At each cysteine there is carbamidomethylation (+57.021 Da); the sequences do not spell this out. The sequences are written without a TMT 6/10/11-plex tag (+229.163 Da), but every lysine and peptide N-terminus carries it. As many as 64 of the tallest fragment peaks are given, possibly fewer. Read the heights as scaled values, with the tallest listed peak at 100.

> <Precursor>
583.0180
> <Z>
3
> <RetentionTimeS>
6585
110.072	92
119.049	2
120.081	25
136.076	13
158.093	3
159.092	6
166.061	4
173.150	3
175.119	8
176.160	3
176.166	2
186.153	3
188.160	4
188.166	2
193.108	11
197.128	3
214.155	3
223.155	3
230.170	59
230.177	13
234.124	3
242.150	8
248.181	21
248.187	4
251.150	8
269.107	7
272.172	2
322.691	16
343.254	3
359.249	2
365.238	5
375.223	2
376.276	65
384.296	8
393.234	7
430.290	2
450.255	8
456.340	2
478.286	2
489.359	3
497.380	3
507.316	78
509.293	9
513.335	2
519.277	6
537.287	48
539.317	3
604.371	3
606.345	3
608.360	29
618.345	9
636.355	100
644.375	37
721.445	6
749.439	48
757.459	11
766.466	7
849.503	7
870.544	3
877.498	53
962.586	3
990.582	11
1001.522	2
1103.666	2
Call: YGSVIQLLHMK (prob. 99%)
Modifications: only the fixed ones
Monoisotopic mass: 1746.0268 Da
Precursor mass error: +3.1 ppm
Intensity explained: 82%
Bond coverage: 10 of 10
Protein match: Inositol 1,4,5-trisphosphate-gated calcium channel ITPR3 (ITPR3, Q14573)
Neutral mass: 1746.032 Da
Order not shown by the fragments: none
Peaks accounted for: 110.072: immonium H; 136.076: immonium Y; 214.155: internal-IQ-CO; 223.155: internal-LH-CO; 230.170: tag ion; 242.150: internal-IQ; 251.150: internal-LH; 269.107: internal-HM; 322.691: y3++; 359.249: y1-NH3; 365.238: a1; 376.276: y1; 393.234: b1; 450.255: b2; 507.316: y2; 509.293: a3; 519.277: b3-H2O; 537.287: b3; 608.360: a4; 618.345: b4-H2O; 636.355: b4; 644.375: y3; 721.445: a5; 749.439: b5; 757.459: y4; 849.503: a6; 870.544: y5; 877.498: b6; 962.586: a7; 990.582: b7; 1103.666: b8

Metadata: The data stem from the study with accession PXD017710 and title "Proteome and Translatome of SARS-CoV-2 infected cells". The sample was obtained from Homo sapiens. Conditions of this sample: run type: fraction series; material: cells; fraction: 8. The proteins had been digested by trypsin. Acquisition: HCD on Q Exactive HF.